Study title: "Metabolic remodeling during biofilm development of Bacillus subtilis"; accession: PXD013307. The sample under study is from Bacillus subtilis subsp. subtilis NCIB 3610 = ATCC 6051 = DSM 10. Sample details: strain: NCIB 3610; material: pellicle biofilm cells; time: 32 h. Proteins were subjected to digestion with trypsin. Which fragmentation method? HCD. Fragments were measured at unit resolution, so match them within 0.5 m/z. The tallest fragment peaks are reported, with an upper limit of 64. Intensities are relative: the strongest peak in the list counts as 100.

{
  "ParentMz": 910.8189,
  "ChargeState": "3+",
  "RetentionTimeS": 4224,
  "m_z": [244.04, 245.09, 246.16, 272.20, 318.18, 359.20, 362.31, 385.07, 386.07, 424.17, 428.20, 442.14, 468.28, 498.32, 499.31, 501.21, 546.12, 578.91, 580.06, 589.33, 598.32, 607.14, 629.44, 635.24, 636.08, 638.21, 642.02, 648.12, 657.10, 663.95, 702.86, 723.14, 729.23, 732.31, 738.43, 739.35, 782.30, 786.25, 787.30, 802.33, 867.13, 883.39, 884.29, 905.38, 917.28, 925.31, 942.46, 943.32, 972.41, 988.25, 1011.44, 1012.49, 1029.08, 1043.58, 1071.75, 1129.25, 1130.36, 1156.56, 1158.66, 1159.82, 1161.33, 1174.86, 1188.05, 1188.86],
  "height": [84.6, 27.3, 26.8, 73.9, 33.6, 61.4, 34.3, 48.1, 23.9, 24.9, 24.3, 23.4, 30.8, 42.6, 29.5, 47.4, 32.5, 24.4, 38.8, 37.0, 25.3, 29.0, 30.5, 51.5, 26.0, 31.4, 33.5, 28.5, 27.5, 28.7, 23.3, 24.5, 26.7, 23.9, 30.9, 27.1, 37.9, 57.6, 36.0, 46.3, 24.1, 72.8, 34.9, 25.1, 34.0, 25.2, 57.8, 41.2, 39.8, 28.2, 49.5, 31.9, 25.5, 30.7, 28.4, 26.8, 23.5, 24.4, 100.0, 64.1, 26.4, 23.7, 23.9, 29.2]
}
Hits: {"DGALAEIRNESIGFVFQTFHLLPR": "99%"}
Mods: none
Formula: C125H192N34O35
Calculated monoisotopic mass: 2729.4289 Da
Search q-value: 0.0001
Protein's organism: Bacillus subtilis
Order not shown by the fragments: D1-A3, E6-S11, I12-G13, P23-R24
Peaks accounted for: b3 = 244.04, y2 = 272.20, y5++ = 318.18, y3 = 385.07, b5 = 428.20, y7++ = 442.14, y4 = 498.32, b11++ = 578.91, y10++ = 629.44, y5 = 635.24, y5 13C = 636.08, b13++ = 663.95, y11++ = 702.86, y6 = 782.30, y7 = 883.39, y7 13C = 884.29, y8 = 1011.44, y8 13C = 1012.49, b11 = 1156.56, y9 = 1158.66, y9 13C = 1159.82, y20++ = 1188.05